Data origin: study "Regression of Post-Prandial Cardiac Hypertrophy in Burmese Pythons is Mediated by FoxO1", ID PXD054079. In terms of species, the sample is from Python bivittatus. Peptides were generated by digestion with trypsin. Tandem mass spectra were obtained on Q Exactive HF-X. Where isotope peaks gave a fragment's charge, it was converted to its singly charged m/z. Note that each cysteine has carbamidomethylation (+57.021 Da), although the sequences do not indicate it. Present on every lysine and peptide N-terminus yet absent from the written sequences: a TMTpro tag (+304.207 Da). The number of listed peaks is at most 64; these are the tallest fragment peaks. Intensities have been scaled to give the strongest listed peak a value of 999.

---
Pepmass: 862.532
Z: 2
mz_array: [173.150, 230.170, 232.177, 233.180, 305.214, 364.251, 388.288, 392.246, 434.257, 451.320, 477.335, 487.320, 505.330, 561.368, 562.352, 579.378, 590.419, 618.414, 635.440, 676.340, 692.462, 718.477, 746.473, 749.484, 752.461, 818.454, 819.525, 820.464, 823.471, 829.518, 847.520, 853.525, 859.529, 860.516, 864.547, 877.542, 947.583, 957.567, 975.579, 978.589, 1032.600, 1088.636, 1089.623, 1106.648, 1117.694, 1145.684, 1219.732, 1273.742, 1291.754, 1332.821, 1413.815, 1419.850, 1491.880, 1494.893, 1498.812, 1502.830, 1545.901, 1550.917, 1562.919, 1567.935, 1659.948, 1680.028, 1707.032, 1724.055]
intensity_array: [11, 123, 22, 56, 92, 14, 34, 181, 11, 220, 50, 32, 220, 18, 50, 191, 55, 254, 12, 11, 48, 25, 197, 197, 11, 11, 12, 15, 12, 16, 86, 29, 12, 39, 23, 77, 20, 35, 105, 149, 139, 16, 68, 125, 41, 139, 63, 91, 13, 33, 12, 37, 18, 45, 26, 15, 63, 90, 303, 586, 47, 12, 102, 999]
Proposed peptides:
#1 SLIQTQGIQK - 99%
Mods: only the fixed ones
Molecular formula: C64[13C]14H136N16[15N]4O22
Explained intensity: 70%
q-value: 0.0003
Taxon: Python bivittatus
Stretches of unproven order: none
Peaks accounted for: 305.214 cleaved tag, 364.251 a1, 392.246 b1, 451.320 y1, 477.335 a2, 487.320 b2-H2O, 505.330 b2, 561.368 y2-H2O, 562.352 y2-NH3, 579.378 y2, 590.419 a3, 618.414 b3, 692.462 y3, 718.477 a4, 746.473 b4, 749.484 y4, 819.525 a5, 847.520 b5, 853.525 precursor-H2O 2+, 860.516 y5-NH3, 877.542 y5, 947.583 a6, 957.567 b6-H2O, 975.579 b6, 978.589 y6, 1032.600 b7, 1088.636 y7-H2O, 1089.623 y7-NH3, 1106.648 y7, 1117.694 a8, 1145.684 b8, 1219.732 y8, 1273.742 b9, 1332.821 y9, 1724.055 precursor